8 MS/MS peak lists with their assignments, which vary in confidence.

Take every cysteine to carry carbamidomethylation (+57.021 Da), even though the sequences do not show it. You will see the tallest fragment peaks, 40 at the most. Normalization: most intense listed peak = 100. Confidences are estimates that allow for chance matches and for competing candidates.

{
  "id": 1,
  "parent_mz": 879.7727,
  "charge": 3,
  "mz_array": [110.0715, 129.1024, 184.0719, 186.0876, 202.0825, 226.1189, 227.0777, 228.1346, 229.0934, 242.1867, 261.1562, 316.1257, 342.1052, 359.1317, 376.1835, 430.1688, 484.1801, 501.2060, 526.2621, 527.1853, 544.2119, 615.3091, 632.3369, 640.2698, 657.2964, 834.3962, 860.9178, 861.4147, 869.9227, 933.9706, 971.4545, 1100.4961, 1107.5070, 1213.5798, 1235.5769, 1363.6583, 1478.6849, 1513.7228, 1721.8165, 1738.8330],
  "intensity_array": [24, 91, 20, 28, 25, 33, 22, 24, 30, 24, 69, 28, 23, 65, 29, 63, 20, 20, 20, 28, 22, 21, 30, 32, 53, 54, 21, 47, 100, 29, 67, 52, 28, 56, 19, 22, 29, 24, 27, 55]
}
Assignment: not identified

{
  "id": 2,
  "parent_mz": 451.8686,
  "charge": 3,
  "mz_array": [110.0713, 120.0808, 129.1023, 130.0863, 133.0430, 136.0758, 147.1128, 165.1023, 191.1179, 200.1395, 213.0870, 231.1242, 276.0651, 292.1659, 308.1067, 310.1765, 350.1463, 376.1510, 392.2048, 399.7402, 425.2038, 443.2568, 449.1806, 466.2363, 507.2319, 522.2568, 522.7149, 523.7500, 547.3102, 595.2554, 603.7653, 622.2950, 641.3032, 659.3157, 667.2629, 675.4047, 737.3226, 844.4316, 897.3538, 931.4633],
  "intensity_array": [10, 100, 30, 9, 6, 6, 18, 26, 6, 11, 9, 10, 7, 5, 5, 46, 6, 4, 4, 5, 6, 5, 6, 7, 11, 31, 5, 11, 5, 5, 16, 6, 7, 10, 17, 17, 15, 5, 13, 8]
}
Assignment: FCDSGKHPDYK (prob. 0.99)
Calculated monoisotopic mass: 1352.5819 Da
Matched intensity: 69%
Peak labels: imm F at 120.0808, y(2)+ at 310.1765, y(4)+ at 522.2568, y(1)-H2O+ at 129.1023, y(1)+ at 147.1128, y(10)++ at 603.7653, y(9)++ at 523.7500, imm H at 110.0713, y(5)+ at 659.3157, y(1)-NH3+ at 130.0863, internal PD at 213.0870, y(8)+ at 931.4633, y(5)-H2O+ at 641.3032, y(8)++ at 466.2363, internal CD at 276.0651, imm Y at 136.0758, internal HPD at 350.1463, imm C(cam) at 133.0430, y(3)+ at 425.2038, y(7)+ at 844.4316, b(2)+ at 308.1067, b(9)++ at 522.7149, y(2)-H2O+ at 292.1659, internal PDY at 376.1510

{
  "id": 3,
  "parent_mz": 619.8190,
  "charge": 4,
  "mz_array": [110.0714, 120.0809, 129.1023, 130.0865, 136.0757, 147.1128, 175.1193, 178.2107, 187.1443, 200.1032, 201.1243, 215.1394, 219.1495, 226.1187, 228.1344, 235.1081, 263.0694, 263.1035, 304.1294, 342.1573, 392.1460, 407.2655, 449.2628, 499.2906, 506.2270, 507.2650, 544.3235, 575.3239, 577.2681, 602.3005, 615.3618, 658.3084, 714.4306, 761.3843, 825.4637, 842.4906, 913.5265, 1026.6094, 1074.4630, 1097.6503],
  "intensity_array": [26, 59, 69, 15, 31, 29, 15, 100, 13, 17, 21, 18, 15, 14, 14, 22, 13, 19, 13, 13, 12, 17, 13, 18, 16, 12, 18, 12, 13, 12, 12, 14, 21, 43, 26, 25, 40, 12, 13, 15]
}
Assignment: N[Deamidated]FKDALAVDM[Oxidation]EGAAIAQVAHIFK (prob. 0.99)
Calculated monoisotopic mass: 2475.2468 Da
Matched intensity: 60%
Peak labels: y(1)-H2O+ at 129.1023, imm F at 120.0809, b(7)+ at 761.3843, y(8)+ at 913.5265, y(1)+ at 147.1128, imm H at 110.0714, y(7)-NH3+ at 825.4637, y(7)+ at 842.4906, a(2)+ at 235.1081, y(6)+ at 714.4306, b(2)+ at 263.1035, y(4)+ at 544.3235, y(3)+ at 407.2655, internal AQ at 200.1032, b(4)+ at 506.2270, y(10)+ at 1097.6503, y(1)-NH3+ at 130.0865, internal QV at 228.1344, internal DM[Oxidation] at 263.0694, b(5)+ at 577.2681, y(5)+ at 615.3618, y(9)+ at 1026.6094

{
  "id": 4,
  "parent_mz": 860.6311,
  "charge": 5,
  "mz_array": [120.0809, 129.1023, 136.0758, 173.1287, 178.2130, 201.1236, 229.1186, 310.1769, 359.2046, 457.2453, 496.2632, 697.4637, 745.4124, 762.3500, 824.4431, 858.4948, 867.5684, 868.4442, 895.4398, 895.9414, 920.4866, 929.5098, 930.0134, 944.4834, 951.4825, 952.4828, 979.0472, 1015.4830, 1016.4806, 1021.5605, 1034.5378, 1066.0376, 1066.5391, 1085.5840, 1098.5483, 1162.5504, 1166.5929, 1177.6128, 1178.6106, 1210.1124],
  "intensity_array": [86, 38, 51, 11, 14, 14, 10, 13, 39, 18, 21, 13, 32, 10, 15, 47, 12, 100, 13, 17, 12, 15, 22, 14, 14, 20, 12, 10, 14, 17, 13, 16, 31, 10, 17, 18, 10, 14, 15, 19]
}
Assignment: no confident match

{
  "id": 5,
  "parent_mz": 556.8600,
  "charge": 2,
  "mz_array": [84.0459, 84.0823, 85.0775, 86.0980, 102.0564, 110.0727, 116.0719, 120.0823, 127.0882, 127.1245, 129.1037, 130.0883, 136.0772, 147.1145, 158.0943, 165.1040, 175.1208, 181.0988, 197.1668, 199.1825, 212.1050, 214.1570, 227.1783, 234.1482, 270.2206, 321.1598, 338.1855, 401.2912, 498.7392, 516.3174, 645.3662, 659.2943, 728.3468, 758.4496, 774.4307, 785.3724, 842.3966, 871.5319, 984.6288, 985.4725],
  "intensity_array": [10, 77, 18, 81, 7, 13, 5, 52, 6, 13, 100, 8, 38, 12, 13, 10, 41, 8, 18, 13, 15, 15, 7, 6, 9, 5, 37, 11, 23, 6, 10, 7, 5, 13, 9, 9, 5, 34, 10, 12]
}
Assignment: KLLRN[Deamidated]LQVK (prob. 0.80) / KLLRNLQ[Deamidated]VK (prob. 0.20)
Peak labels (top candidate): y(1)-H2O+ at 129.1037, imm L/I at 86.0980, imm K-NH3 at 84.0823, y(7)+ at 871.5319, y(6)+ at 758.4496, y(1)+ at 147.1145, imm Q-NH3 at 84.0459, y(8)+ at 984.6288, y(1)-NH3+ at 130.0883

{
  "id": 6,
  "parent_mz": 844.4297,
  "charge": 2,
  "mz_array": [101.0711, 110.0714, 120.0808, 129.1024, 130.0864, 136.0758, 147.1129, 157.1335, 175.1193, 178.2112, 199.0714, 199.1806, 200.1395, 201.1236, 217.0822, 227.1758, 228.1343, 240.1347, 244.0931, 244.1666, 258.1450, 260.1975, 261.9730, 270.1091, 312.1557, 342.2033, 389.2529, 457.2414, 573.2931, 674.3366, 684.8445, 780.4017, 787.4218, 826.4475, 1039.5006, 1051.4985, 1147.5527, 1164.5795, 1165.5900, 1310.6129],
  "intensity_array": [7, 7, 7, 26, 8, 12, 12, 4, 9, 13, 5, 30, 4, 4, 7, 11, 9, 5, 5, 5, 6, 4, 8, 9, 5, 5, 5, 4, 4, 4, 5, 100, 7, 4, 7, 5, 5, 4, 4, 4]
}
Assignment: unassigned

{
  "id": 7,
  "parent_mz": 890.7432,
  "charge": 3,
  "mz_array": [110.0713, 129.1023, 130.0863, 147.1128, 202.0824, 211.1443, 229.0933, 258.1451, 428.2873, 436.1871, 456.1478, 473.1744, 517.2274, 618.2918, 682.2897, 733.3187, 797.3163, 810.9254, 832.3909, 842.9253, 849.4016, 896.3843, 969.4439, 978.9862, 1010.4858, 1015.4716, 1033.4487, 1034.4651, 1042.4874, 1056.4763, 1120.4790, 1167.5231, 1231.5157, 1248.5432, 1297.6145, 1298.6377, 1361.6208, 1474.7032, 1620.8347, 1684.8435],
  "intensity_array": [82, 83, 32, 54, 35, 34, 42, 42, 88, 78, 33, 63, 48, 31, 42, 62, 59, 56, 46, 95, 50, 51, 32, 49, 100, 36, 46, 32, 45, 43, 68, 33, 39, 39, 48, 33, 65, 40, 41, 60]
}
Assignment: unknown

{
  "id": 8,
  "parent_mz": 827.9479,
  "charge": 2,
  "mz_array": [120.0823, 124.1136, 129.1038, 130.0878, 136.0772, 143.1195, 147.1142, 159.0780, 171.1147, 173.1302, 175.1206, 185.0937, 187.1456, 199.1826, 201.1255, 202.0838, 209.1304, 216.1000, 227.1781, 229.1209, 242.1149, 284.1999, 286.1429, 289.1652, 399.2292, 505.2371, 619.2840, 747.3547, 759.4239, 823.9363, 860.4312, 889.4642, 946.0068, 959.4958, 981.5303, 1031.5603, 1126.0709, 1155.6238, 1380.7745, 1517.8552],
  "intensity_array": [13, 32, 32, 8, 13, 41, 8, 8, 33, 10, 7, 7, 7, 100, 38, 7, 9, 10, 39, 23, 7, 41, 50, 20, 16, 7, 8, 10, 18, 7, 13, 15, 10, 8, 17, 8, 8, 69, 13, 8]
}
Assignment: no reliable match

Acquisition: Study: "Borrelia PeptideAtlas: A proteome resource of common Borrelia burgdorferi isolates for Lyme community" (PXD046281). The analysed material came from Borreliella burgdorferi. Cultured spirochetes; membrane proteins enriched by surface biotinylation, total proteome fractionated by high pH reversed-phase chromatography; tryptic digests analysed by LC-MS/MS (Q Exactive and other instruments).